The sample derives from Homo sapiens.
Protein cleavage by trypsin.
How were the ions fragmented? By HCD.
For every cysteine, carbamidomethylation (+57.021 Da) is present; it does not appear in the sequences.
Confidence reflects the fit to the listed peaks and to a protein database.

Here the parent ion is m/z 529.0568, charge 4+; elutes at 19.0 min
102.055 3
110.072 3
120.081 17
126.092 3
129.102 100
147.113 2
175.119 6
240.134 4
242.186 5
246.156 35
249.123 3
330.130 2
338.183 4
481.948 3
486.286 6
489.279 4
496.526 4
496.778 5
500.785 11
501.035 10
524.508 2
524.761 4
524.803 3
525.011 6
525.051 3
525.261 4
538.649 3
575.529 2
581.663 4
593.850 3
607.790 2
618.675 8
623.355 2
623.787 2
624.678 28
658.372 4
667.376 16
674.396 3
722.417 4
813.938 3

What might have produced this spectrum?
IKEEAVKEKSPSLGKKDAR - 99%

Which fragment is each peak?
246.156 y2, 624.678 y17+++, 667.376 y18+++, 500.785 y18++++, 501.035 y18++++ isotope, 175.119 y1, 486.286 y9++, 242.186 b2, 722.417 y13++, 658.372 y12++, 489.279 y4, 581.663 y16+++, 593.850 y11++, 102.055 imm(E), 538.649 y15+++, 524.803 p-NH3++++, 674.396 y6, 481.948 y13+++, 525.051 p-NH3++++ isotope, 330.130 EEA internal, 623.355 b17+++